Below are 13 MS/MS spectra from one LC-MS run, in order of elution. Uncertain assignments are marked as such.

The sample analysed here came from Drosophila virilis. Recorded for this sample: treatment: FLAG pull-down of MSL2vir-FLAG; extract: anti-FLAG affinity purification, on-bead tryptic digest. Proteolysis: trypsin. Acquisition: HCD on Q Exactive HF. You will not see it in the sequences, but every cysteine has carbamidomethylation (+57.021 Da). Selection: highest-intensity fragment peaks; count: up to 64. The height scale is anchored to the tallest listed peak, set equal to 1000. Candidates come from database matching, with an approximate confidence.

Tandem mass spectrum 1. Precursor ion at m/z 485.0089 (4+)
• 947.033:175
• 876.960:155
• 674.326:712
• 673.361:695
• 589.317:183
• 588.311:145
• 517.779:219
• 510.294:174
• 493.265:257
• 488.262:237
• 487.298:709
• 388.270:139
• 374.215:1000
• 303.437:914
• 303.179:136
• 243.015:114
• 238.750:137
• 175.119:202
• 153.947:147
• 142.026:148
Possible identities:
  RQAHKINDAASAGELAQR selected as M+1 | 90%
Protein match: Lon protease homolog, mitochondrial (Dvir\GJ11872, A0A0Q9WV49)
Ion assignments: y_1 = 175.119, y_2 = 303.179, y_3 = 374.215, y_4 = 487.298, y_6 = 673.361, b_4 = 493.265, b_9++ = 517.779

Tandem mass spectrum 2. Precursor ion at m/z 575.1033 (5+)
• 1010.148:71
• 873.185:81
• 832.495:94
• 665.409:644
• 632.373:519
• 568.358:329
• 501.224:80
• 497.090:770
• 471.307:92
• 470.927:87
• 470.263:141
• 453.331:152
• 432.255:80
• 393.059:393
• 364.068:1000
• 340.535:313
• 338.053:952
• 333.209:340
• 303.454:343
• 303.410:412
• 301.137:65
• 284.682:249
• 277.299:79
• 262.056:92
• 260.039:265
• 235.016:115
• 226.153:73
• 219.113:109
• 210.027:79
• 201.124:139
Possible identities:
  FAESSPKPSTSISTAKDDAAITPPPAKR selected as M+1 | 60%
Ion assignments: y_4 = 471.307, y_5 = 568.358, y_5++ = 284.682, y_6 = 665.409, y_6++ = 333.209, b_2 = 219.113

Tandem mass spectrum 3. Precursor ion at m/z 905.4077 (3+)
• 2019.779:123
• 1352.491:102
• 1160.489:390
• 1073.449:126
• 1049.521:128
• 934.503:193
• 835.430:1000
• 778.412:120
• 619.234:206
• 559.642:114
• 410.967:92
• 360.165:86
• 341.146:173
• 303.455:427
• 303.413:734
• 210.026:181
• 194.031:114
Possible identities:
  AASGELDHYESPGADYDVGSSSSLAAR selected as M+2 | 60%
Ion assignments: y_8 = 778.412, y_9 = 835.430, y_10 = 934.503, y_11 = 1049.521, b_10 = 1073.449, b_11 = 1160.489, internal-PGAD = 341.146, internal-PGADYD = 619.234

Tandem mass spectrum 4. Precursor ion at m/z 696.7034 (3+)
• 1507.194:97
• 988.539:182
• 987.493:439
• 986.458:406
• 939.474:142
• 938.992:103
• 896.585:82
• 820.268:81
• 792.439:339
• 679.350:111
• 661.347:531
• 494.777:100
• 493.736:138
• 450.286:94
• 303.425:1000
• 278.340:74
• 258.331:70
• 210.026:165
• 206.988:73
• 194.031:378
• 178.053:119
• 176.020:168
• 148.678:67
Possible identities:
  IPYVRPEEDPVLNDFKR selected as M+1 | 90%
Protein match: Uncharacterized protein (Dvir\GJ10510, B4M5U9)
Ion assignments: y_3 = 450.286, y_5 = 679.350, y_6 = 792.439, y_8 = 988.539, y_8++ = 494.777, y_15++ = 938.992, y_16++ = 987.493, y_5-H2O = 661.347

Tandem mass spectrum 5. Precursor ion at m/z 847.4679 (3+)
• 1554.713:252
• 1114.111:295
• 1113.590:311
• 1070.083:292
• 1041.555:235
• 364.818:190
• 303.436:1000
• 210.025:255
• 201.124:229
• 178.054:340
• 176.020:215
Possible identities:
  LSLSGDSTEKFIYKPKDLIWAK selected as M+1 | 60%
Ion assignments: y_17++ = 1041.555, y_18++ = 1070.083, y_19++ = 1113.590, b_2 = 201.124

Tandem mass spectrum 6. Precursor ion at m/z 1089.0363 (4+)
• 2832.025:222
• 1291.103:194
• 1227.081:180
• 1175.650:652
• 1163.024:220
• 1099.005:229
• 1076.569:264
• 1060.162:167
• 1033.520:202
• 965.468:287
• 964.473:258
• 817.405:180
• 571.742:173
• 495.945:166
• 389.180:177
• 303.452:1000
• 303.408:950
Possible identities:
  RHAQLLLEDVPEEQLQQQMESSEPVVTSQTDTRM(+15.99)NLR selected as M+1 | 50%
Ion assignments: y_14++ = 817.405, y_19++ = 1099.005, y_20++ = 1163.024, y_21++ = 1227.081, y_22++ = 1291.103, b_9 = 1076.569, b_10 = 1175.650

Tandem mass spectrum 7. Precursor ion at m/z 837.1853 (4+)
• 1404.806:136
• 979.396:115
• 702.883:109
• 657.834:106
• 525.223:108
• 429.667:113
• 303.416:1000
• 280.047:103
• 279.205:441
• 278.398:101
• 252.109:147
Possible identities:
  GGHVEDPTADPLDISLAHLPATPKPELPAQQK selected as M+3 | 30%
  GGHVEDPTADPLDISLAHLPATPKPELPAQQ(+0.98)K selected as M+2 | 5%
  GGHVEDPTADPLDISLAHLPATPKPELPAQ(+0.98)QK selected as M+2 | 5%
The extra dalton could be deamidation or an isotope peak.
Ion assignments, taking the likeliest candidate: y_13 = 1404.806, y_13++ = 702.883, b_3 = 252.109, b_10 = 979.396

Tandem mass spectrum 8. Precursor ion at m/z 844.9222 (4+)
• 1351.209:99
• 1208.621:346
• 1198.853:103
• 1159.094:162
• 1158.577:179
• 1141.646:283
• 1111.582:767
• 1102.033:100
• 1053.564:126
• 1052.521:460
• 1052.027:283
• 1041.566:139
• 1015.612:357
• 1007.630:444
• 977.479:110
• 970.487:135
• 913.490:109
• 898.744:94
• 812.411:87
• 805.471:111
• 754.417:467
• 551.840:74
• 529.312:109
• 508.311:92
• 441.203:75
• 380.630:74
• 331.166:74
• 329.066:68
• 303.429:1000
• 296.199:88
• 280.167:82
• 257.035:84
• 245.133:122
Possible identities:
  MLATGSNEGVVNVYDYESIYKSTVPQPEKR selected as M+2 | 55%
Ion assignments: y_4 = 529.312, y_6 = 754.417, y_9 = 1041.566, y_16++ = 970.487, y_17++ = 1052.027, y_19++ = 1158.577, b_2 = 245.133, y_17++ isotope = 1052.521

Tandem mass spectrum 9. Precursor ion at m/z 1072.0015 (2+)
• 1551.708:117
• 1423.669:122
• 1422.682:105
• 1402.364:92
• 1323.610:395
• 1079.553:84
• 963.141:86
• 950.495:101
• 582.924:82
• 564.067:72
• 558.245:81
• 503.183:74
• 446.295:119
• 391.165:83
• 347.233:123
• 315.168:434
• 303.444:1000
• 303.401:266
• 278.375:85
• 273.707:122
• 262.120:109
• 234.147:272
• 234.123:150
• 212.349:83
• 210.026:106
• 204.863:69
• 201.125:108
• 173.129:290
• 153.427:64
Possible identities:
  SINFEEVDEENFDQVISK selected as M+1 | 99%
Protein match: Ribosomal RNA processing protein 1 homolog (Dvir\GJ18264, B4M977)
Ion assignments: y_2 = 234.147, y_3 = 347.233, y_4 = 446.295, y_8 = 950.495, y_9 = 1079.553, y_11 = 1323.610, y_12 = 1422.682, y_13 = 1551.708, b_2 = 201.125, b_3 = 315.168, a_2 = 173.129, internal-NF-CO = 234.123, internal-NF = 262.120, internal-NFE = 391.165

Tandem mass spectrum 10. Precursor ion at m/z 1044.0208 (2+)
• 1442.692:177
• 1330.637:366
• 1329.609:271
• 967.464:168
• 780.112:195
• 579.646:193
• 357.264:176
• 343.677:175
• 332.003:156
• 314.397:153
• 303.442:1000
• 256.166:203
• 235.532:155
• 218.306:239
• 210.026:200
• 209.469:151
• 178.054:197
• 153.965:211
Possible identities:
  IAAMQQLQSFSTQMPFTR selected as M+2 | 60%
Ion assignments: y_8 = 967.464, y_11 = 1329.609, y_12 = 1442.692, b_3 = 256.166

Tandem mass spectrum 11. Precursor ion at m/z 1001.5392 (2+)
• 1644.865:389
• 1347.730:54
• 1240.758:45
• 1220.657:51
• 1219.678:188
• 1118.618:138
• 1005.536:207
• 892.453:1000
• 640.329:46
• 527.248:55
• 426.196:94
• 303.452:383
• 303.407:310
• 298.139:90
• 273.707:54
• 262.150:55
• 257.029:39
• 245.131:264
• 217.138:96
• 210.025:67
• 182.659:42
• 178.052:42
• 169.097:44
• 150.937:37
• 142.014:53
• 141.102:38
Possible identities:
  MLIPAEQTLLPAGYIESR | 90%
Cleavage: one end was not made by the enzyme
Ion assignments: y_2 = 262.150, y_8 = 892.453, y_9 = 1005.536, y_10 = 1118.618, y_11 = 1219.678, y_12 = 1347.730, y_15 = 1644.865, b_2 = 245.131, a_2 = 217.138, internal-PA-CO = 141.102, internal-PA = 169.097, internal-PAE = 298.139, internal-PAEQ = 426.196, internal-PAEQT = 527.248, internal-PAEQTL = 640.329

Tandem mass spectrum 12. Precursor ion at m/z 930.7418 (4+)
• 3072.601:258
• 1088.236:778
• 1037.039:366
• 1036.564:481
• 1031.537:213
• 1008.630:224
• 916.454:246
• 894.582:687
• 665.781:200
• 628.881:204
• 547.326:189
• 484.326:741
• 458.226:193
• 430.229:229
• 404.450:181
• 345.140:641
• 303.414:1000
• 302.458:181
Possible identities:
  SGEALGISGSIFKDTAISTTSESDLDKNPLSIPVLR selected as M+1 | 60%
Ion assignments: y_4 = 484.326, y_8 = 894.582, y_9 = 1008.630, y_19++ = 1036.564, b_4 = 345.140, b_5 = 458.226, a_5 = 430.229

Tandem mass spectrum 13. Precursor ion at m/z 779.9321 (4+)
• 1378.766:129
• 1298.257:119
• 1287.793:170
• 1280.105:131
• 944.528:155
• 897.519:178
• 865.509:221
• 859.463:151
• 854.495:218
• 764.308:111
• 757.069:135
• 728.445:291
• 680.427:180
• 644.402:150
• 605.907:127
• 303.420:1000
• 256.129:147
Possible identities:
  ADPSALPTRQYLDQTVAPVLLHGLQALAR selected as M+2 | 50%
Ion assignments: y_7 = 728.445, y_8 = 865.509, y_12 = 1287.793, y_12++ = 644.402, y_26+++ = 944.528, b_26++ = 1378.766, a_3 = 256.129